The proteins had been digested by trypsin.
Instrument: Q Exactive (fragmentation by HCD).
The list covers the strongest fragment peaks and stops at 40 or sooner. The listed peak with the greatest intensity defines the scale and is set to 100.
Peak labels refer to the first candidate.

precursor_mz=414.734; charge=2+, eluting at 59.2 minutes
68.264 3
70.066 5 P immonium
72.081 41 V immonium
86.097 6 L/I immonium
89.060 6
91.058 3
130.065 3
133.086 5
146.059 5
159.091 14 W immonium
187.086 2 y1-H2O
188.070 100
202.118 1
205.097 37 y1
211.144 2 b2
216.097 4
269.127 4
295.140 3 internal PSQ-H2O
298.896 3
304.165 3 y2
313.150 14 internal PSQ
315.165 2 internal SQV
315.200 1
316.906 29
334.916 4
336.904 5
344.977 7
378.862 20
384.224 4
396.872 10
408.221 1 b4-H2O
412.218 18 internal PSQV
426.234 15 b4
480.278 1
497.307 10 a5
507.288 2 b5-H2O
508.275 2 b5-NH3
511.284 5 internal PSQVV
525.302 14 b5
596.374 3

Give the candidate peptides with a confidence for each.
LPSQVVW
Confidence: fairly confident, 95%